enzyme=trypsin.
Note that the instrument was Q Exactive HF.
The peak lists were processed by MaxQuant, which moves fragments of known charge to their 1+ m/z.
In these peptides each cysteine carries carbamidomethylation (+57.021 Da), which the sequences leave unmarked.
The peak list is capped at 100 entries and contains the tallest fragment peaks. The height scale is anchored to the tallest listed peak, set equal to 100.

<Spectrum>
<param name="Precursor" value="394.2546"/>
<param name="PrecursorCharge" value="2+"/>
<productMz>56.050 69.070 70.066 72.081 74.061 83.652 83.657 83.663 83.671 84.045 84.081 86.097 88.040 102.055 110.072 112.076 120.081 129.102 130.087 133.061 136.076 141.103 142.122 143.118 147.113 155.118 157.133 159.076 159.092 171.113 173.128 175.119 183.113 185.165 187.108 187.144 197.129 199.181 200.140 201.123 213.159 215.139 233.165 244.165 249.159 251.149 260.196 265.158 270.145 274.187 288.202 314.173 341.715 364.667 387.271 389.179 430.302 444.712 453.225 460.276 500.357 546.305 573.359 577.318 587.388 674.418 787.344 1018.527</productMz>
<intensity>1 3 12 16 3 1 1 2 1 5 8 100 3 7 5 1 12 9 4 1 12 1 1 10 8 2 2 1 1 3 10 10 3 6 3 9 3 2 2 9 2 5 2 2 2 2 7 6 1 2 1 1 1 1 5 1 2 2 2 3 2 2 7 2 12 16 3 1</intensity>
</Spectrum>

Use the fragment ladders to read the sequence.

A precursor at m/z 394.2546 with charge 2+ means a neutral mass of 786.495 Da.

Here is the y series, read from the C-terminus and starting from water plus a proton (19.018):
y1 175.119: +156.101 = R
y2 274.187: +99.068 = V
y3 387.271: +113.084 = L/I
y4 500.357: +113.086 = L/I
y5 587.388: +87.031 = S
y6 674.418: +87.030 = S
From the final y ion to the whole peptide (MH+): 113.08 = L/I

With a calculated mass of 786.496 Da, ISSLLVR is the matched peptide. Note that the steps do not separate L from I.

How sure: 0.99
Fragment ions: 175.119 is y1, 274.187 is y2, 387.271 is y3, 500.357 is y4, 587.388 is y5, 674.418 is y6, 201.123 is b2, 183.113 is b2-H2O, 270.145 is b3-H2O, 173.128 is a2, 185.165 is int(LV-CO), 213.159 is int(LV), 72.081 is immonium V, 86.097 is immonium L/I